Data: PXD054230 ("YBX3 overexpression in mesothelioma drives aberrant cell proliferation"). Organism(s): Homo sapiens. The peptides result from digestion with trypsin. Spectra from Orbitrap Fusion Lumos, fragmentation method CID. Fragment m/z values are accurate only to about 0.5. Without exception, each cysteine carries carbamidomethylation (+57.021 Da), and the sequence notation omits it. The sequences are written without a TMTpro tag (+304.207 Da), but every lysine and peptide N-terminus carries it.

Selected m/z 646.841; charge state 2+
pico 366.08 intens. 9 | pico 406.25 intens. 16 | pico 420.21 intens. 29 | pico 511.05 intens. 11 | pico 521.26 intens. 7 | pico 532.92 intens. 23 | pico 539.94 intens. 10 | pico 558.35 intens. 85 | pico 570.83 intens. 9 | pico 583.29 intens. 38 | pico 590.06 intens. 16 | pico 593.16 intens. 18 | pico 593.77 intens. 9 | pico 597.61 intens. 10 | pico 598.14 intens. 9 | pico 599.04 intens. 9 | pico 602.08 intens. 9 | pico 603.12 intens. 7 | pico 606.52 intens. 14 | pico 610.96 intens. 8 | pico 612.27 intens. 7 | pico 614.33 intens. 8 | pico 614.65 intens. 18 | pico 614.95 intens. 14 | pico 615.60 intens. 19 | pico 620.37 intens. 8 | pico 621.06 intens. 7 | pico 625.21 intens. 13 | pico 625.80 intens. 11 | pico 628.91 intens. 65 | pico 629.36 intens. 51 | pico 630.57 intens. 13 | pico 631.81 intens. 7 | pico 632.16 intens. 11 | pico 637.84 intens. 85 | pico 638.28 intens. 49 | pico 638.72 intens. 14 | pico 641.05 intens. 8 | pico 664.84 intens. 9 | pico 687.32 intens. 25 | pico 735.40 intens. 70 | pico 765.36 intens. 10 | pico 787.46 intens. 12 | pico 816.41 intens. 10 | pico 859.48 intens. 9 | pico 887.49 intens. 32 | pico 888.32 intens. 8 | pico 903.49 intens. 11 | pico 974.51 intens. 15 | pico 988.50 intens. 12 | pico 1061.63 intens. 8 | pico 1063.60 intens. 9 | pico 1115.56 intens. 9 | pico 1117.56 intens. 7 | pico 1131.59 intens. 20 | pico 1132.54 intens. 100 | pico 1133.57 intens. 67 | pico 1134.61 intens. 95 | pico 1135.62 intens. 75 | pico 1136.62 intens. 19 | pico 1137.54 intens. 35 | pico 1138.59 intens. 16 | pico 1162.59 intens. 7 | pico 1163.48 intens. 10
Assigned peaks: 558.35 y6+ | 687.32 y7+ +E | 816.41 y8+ +E | 887.49 y9+ +A | 406.25 b1+ +T | 735.40 b4+ +AEE | 903.49 b6+ +PA | 974.51 b7+ +A | 1061.63 b8+ +S | 637.84 precursor-H2O++ | 888.32 y9+ isotope
Ranking: {"TAEEPAASGR": "99%"}
Modified residues: only the fixed ones
Backbone bonds with an ion: 7 of 9
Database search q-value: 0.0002
Protein: Inner centromere protein (INCENP, Q9NQS7)
Location: 343-352
Observed mass: 1291.667 Da
Order not shown by the fragments: P5-A6, G9-R10